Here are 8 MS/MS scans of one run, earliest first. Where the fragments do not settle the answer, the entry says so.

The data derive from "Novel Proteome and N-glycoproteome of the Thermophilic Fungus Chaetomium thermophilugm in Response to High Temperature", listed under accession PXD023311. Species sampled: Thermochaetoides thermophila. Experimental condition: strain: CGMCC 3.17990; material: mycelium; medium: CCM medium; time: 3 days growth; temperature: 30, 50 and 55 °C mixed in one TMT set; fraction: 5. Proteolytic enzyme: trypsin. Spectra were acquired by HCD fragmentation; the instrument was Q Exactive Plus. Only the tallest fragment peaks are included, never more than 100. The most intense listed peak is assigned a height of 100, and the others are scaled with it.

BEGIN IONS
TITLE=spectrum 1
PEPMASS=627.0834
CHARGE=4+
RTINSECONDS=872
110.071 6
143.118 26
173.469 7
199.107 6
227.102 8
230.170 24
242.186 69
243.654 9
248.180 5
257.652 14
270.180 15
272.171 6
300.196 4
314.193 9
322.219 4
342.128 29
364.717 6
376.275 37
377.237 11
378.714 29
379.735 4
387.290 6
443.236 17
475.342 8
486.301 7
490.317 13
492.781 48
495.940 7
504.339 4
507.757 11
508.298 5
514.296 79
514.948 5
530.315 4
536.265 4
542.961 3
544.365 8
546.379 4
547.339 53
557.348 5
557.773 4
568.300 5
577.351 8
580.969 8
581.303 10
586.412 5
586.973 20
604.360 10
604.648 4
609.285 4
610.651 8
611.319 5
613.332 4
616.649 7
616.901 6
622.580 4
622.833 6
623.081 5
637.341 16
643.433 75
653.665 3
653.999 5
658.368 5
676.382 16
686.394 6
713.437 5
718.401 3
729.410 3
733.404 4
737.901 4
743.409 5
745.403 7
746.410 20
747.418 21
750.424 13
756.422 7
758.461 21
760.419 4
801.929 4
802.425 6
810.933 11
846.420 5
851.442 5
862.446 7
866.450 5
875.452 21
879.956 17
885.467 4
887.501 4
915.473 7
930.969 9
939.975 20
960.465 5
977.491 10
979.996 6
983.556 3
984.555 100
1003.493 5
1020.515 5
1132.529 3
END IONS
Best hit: [+229.1629]-FHIEEEGK[+229.1629]GTD[+57.0215]AEGNK[+229.1629] (uncertain) or [+229.1629]-FHIEEE[+57.0215]GK[+229.1629]GTDAEGNK[+229.1629] (outside chance)
Assigned peaks (best match):
110.071 Imm-H
230.170 cleaved tag
257.652 b(2) 2+
314.193 b(3) 2+
376.275 y(1)
377.237 b(1)
378.714 b(4) 2+
443.236 b(5) 2+
486.301 a(2)
490.317 y(2)
495.940 b(9) 3+
507.757 b(6) 2+
514.296 b(2)
530.315 y(3)-NH3
536.265 b(7) 2+
547.339 y(3)
586.973 b(11) 3+
610.651 b(12) 3+
622.580 precursor-H2O 4+
622.833 precursor-NH3 4+
623.081 precursor-NH3 4+ isotope
653.665 b(13) 3+
653.999 b(13) 3+ isotope
658.368 y(4)-H2O
676.382 y(4)
729.410 y(5)-H2O
737.901 y(10)-NH3 2+
743.409 b(9) 2+
746.410 y(10) 2+
747.418 y(5)
756.422 b(4)
801.929 y(11)-H2O 2+
802.425 y(11)-NH3 2+
810.933 y(11) 2+
866.450 y(12)-H2O 2+
875.452 y(12) 2+
879.956 b(11) 2+
885.467 b(5)
915.473 b(12) 2+
930.969 y(13)-H2O 2+
939.975 y(13) 2+
979.996 b(13) 2+
1003.493 y(7)-NH3
1020.515 y(7)

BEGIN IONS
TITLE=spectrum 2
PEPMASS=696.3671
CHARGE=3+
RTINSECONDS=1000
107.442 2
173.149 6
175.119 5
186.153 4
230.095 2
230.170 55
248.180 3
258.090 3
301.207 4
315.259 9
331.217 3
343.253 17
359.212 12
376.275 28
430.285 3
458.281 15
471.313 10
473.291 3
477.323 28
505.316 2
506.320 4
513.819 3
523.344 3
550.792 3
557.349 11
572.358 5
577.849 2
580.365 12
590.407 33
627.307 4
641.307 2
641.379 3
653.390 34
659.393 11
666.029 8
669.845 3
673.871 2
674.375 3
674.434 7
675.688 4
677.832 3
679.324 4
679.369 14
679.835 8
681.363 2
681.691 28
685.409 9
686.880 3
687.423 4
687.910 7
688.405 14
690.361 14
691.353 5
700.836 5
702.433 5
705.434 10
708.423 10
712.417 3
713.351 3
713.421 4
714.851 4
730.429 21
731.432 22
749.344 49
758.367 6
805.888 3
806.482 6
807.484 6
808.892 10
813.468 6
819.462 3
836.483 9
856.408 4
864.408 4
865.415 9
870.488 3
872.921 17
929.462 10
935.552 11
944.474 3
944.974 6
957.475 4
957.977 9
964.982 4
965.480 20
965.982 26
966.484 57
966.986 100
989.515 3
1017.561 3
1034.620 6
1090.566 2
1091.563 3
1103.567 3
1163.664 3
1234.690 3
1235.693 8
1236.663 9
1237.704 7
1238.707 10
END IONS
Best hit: not identified

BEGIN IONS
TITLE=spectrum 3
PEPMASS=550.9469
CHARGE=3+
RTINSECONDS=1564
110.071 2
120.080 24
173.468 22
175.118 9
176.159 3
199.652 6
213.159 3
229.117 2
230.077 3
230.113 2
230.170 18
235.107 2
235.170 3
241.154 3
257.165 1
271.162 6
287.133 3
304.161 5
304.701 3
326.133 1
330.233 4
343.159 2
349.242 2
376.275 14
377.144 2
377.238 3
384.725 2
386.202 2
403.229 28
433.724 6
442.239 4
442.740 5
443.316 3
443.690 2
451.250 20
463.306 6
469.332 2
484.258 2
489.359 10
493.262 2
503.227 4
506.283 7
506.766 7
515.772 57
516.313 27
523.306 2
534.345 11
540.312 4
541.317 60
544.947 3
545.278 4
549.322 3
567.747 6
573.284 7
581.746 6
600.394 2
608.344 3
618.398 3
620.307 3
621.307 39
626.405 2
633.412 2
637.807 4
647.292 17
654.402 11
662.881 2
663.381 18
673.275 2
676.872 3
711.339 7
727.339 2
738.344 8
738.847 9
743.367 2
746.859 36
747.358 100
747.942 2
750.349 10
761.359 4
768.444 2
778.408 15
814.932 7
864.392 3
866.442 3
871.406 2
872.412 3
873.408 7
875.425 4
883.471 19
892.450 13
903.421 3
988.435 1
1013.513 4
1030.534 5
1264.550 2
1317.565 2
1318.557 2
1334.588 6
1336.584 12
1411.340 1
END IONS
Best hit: [+229.1629]-FEDENFELK[+229.1629] + a sodium ion in place of a proton (+21.982 Da) (site open) (probable)
Assigned peaks:
120.080 Imm-F
230.170 cleaved tag
349.242 a(1)
376.275 y(1)
377.238 b(1)
442.740 y(5)-NH3 2+
451.250 y(5) 2+
489.359 y(2)
506.283 b(2)
506.766 y(6)-H2O 2+
515.772 y(6) 2+
544.947 precursor-H2O 3+
545.278 precursor-NH3 3+
573.284 y(7) 2+
621.307 b(3)
637.807 y(8) 2+
750.349 b(4)
864.392 b(5)
1013.513 y(6)-NH3
1030.534 y(6)

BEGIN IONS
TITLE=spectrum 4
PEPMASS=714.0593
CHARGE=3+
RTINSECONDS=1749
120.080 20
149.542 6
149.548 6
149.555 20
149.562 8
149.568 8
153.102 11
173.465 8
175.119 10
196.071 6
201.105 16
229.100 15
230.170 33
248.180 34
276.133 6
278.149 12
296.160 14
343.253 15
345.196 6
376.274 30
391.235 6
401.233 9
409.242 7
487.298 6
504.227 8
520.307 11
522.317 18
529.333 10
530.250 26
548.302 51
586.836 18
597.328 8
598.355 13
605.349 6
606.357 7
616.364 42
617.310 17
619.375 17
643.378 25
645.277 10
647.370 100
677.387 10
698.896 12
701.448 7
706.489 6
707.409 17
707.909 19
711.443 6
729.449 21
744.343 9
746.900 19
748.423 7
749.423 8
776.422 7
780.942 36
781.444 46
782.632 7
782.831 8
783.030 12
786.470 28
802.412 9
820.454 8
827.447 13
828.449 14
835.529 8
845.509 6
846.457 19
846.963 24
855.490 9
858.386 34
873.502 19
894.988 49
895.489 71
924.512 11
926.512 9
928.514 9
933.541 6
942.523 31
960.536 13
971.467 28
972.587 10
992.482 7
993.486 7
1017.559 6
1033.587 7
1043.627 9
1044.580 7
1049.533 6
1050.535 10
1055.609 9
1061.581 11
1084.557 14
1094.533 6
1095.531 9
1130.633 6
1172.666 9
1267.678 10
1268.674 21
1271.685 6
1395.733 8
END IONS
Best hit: [+229.1629]-GNFVPPTLLINVDHSMR with an M+1 precursor (secure)
Assigned peaks:
120.080 Imm-F
175.119 y(1)
230.170 cleaved tag
278.149 internal-PPT-H2O
296.160 internal-PPT
401.233 b(2)
409.242 internal-PPTL
520.307 a(3)
530.250 y(4)
548.302 b(3)
619.375 a(4)
645.277 y(5)
647.370 b(4)
744.343 y(6)
746.900 y(13) 2+
858.386 y(7)
924.512 b(7)-H2O
942.523 b(7)
971.467 y(8)
1055.609 b(8)
1084.557 y(9)
1395.733 y(12)

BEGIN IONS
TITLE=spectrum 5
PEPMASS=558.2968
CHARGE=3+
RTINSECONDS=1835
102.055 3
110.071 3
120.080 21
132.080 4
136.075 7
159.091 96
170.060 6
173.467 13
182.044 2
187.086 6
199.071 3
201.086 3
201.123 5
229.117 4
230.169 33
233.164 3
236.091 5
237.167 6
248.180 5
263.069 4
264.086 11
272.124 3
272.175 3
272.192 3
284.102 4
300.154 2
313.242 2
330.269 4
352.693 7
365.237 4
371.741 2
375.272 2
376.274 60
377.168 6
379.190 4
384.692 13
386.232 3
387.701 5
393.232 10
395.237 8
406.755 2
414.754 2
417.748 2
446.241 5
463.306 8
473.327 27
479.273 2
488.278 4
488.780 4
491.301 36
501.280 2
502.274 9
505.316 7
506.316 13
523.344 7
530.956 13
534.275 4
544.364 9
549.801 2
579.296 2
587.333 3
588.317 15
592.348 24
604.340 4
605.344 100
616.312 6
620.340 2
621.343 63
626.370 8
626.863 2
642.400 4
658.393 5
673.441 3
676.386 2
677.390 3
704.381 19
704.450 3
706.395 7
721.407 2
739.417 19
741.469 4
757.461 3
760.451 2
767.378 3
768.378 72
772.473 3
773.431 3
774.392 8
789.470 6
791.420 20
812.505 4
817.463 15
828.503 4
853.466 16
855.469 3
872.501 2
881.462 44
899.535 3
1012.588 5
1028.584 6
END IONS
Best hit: [+229.1629]-YLDM[+15.9949]LWNDK[+229.1629] with an M+1 precursor (secure)
Assigned peaks:
136.075 Imm-Y
159.091 Imm-W
201.123 internal-LD-CO
229.117 internal-LD
230.169 cleaved tag
263.069 internal-DM[+15.9949]
365.237 a(1)
376.274 y(1)
387.701 y(4)-NH3 2+
393.232 b(1)
491.301 y(2)
506.316 b(2)
587.333 y(3)-H2O
588.317 y(3)-NH3
605.344 y(3)
621.343 b(3)
704.381 b(4)-CH4SO
768.378 b(4)
774.392 y(4)-NH3
791.420 y(4)
817.463 b(5)-CH4SO
853.466 a(5)
881.462 b(5)

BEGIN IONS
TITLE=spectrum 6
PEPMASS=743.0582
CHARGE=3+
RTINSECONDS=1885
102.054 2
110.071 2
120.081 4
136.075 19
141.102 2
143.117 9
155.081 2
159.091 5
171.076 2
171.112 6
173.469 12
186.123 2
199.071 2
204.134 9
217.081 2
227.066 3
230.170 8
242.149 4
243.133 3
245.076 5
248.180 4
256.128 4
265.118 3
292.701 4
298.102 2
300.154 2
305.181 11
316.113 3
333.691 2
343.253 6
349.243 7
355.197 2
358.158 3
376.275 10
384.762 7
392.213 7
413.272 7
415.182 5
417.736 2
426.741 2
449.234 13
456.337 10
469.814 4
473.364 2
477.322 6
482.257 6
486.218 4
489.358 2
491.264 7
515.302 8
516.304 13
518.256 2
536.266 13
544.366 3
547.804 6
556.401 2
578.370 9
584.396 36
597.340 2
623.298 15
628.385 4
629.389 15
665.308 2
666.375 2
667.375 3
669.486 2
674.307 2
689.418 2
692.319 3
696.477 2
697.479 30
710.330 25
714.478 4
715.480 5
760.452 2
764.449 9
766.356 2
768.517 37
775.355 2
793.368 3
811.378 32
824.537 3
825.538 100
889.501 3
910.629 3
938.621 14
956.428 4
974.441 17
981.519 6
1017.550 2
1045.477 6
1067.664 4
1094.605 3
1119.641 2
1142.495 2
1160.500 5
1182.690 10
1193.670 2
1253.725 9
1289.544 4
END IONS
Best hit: no reliable match

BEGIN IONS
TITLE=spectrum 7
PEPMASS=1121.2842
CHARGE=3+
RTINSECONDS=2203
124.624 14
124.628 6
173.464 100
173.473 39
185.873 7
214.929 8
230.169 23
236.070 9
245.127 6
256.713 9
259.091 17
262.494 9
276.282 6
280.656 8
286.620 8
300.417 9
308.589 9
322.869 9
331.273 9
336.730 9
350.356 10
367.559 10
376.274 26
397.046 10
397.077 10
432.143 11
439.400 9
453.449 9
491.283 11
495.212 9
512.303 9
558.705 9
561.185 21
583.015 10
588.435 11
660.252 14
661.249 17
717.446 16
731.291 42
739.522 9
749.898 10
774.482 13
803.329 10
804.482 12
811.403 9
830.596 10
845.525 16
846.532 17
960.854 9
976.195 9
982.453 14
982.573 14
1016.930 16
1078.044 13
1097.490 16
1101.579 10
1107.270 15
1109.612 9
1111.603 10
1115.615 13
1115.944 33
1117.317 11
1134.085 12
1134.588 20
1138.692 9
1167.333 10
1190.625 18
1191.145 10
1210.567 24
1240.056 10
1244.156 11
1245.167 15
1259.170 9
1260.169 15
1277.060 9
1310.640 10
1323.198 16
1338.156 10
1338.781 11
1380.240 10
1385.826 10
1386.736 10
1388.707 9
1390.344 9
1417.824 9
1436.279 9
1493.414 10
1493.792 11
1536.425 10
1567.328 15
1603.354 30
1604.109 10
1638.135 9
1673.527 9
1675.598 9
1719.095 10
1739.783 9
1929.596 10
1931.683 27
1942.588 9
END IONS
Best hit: [+229.1629]-FNLLSAGEVAGSALAQTGSQLIHAGELVK[+229.1629] + a sodium ion in place of a proton (+21.982 Da) (site open) (uncertain)
Assigned peaks:
230.169 cleaved tag
376.274 y(1)
491.283 b(2)
588.435 y(3)
717.446 b(4)
774.482 y(5)
804.482 b(5)
845.525 y(6)
846.532 y(6) isotope
982.573 y(7)
1115.615 precursor-NH3 3+
1115.944 precursor-NH3 3+ isotope
1244.156 y(23) 2+
1259.170 b(23) 2+
1323.198 b(25) 2+
1436.279 y(27) 2+
1493.792 b(28) 2+

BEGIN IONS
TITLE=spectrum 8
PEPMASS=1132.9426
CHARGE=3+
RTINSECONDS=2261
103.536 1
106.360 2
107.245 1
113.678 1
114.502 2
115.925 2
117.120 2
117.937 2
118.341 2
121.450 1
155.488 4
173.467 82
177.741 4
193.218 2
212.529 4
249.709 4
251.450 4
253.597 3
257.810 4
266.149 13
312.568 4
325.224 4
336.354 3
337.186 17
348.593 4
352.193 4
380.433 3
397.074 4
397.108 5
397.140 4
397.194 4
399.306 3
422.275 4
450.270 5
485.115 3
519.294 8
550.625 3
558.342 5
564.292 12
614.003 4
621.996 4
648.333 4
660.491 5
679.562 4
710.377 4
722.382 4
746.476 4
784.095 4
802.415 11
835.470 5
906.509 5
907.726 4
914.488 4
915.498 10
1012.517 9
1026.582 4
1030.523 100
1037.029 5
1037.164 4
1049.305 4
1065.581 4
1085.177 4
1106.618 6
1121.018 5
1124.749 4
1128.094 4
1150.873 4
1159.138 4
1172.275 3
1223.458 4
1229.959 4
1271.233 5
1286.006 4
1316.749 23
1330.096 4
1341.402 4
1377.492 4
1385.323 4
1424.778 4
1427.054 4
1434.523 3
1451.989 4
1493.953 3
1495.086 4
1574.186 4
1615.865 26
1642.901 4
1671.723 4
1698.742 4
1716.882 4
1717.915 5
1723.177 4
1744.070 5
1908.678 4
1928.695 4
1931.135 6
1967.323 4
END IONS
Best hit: [+229.1629]-GATVEDLDPPAALSLTPSDPISLALLSAFER with an M+1 precursor (probable)
Assigned peaks:
266.149 internal-PPA
337.186 internal-PPAA
450.270 internal-PPAAL
558.342 b(4)
722.382 y(6)
802.415 b(6)
835.470 y(7)
906.509 y(8)
915.498 b(7)
1012.517 b(8)-H2O
1030.523 b(8)
1106.618 y(10)
1316.749 y(12)
1615.865 y(15)